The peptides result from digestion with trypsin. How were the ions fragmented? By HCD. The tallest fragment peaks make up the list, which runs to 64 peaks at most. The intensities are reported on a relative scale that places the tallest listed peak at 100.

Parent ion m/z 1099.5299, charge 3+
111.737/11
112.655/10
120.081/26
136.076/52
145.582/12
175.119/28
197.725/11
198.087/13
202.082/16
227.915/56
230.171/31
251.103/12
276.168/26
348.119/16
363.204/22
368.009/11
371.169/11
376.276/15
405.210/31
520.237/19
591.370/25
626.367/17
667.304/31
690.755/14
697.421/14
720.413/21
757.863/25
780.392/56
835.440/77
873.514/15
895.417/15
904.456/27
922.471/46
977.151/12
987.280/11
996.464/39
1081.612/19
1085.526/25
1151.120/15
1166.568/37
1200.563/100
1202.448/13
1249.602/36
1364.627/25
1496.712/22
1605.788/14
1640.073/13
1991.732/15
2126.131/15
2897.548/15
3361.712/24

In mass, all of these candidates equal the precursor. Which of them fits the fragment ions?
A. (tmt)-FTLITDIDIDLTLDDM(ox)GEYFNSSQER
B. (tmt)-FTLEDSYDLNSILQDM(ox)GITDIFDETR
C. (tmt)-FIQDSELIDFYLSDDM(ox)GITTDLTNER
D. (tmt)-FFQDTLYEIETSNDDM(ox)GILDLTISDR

Selected: B, (tmt)-FTLEDSYDLNSILQDM(ox)GITDIFDETR. b and y ions matched to peaks: 2 for A, 15 for B, 1 for C and 1 for D.

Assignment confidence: 99%
Explained peaks: 175.12 [y1] | 276.17 [y2] | 405.21 [y3] | 520.24 [y4] | 667.30 [y5] | 780.39 [y6] | 895.42 [y7] | 996.46 [y8] | 1166.57 [y10] | 591.37 [b3] | 720.41 [b4] | 835.44 [b5] | 922.47 [b6] | 1085.53 [b7] | 1200.56 [b8] | 1249.60 [y11-64] | 1364.63 [y12-64] | 904.46 [b6-18] | 1496.71 [b11-18] | 202.08 [internal-NS] | 251.10 [internal-SY] | 120.08 [F immonium] | 136.08 [Y immonium] | 230.17 [whole tag]